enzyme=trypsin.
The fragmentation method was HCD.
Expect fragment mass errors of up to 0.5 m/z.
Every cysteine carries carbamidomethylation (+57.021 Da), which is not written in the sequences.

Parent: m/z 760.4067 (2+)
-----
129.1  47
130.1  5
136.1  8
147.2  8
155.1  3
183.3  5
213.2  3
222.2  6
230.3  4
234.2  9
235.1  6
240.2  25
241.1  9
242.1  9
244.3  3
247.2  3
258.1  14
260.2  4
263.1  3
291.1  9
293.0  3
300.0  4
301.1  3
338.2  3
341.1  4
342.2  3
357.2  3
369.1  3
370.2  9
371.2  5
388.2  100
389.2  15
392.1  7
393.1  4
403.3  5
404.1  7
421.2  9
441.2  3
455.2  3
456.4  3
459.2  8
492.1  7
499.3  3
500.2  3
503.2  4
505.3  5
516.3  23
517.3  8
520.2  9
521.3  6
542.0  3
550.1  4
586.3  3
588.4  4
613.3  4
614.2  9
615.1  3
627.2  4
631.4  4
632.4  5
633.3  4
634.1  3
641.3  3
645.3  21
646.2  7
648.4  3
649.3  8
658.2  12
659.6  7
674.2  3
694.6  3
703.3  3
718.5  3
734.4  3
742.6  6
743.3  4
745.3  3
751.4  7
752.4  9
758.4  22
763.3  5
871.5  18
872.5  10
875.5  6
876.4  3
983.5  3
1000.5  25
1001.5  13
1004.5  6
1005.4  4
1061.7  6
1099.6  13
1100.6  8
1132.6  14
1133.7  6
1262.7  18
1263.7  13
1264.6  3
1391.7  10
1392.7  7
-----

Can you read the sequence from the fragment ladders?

The precursor has m/z 760.4067 and charge 2+, which gives a neutral mass of 1518.799 Da.

y ladder, starting at 19.018 for water plus a proton, read from the C-terminus:
y1 147.2: +128.2 = K/Q
y2 234.2: +87.0 = S
y3 291.1: +56.9 = G
y4 388.2: +97.1 = P
y5 459.2: +71.0 = A
y6 516.3: +57.1 = G
y7 645.3: +129.0 = E
y8 758.4: +113.1 = L/I
y9 871.5: +113.1 = L/I
y10 1000.5: +129.0 = E
y11 1099.6: +99.1 = V
y12 1262.7: +163.1 = Y
y13 1391.7: +129.0 = E
From the end of the y ladder to the whole peptide (MH+): 128.1 = K/Q

The b series goes from the N-terminus, and its starting value is a proton (1.007):
b2 258.1: +257.1 = tentatively A + W, or C(+57.02) + P, or E + K/Q, or R + T, order unknown
b3 421.2: +163.1 = Y
b4 520.2: +99.0 = V
b5 649.3: +129.1 = E
b7 875.5: +226.2 = tentatively E + P, or L/I + L/I, order unknown
b8 1004.5: +129.0 = E
b9 1061.7: +57.2 = G
b10 1132.6: +70.9 = A

Record: peptide KEYVEILEGAPGSK, matched; mass 1518.793 Da, calculated. The masses do not tell L from I or K from Q, so that choice is not read from the ladders.

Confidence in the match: 99%
Assigned peaks:
129.1 → y1-H2O
136.1 → imm(Y)
147.2 → y1
234.2 → y2
240.2 → b2-H2O
258.1 → b2
291.1 → y3
370.2 → y4-H2O
388.2 → y4
389.2 → y4 13C
403.3 → b3-H2O
404.1 → b3-NH3
421.2 → b3
441.2 → y5-H2O
459.2 → y5
499.3 → y6-NH3
503.2 → b4-NH3
516.3 → y6
517.3 → y6 13C
520.2 → b4
627.2 → y7-H2O
645.3 → y7
646.2 → y7 13C
649.3 → b5
734.4 → a6
745.3 → b6-NH3
752.4 → parent-NH3^2
758.4 → y8
871.5 → y9
872.5 → y9 13C
875.5 → b7
876.4 → b7 13C
983.5 → y10-NH3
1000.5 → y10
1001.5 → y10 13C
1004.5 → b8
1005.4 → b8 13C
1061.7 → b9
1099.6 → y11
1100.6 → y11 13C
1132.6 → b10
1133.7 → b10 13C
1262.7 → y12
1263.7 → y12 13C
1391.7 → y13
1392.7 → y13 13C